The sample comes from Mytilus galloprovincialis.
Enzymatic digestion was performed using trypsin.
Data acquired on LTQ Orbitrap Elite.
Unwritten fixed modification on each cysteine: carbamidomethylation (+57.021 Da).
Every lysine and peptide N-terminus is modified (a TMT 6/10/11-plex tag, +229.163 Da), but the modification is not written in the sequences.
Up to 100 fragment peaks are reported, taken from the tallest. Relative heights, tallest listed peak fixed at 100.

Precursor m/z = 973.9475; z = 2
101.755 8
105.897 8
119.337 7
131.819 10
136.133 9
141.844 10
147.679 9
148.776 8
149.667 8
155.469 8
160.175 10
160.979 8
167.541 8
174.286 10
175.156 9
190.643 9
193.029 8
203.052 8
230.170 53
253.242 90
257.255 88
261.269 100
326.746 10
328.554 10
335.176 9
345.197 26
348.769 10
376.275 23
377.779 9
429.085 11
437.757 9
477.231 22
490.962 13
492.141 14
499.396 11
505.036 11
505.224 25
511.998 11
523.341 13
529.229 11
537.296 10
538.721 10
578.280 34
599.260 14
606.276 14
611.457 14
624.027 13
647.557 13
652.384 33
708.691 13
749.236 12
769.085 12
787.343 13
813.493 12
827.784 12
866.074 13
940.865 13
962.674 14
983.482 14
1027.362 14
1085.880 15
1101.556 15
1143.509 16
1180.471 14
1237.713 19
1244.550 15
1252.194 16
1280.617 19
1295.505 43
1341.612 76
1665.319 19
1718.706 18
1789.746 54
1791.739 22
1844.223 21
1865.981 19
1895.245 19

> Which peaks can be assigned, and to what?
376.275 = y1 +K | 523.341 = y2 +F | 652.384 = y3 +E | 983.482 = y6 +SED | 1143.509 = y7 +C | 1244.550 = y8 +T | 1341.612 = y9 +P | 345.197 = b1 +D | 505.224 = b2 +C | 606.276 = b3 +T | 1180.471 = b8 | 1295.505 = b9 +D | 477.231 = a2 | 578.280 = a3 | 230.170 = intact tag

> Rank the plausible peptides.
* DCTPTCSEDEFK	99%

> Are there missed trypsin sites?
Zero.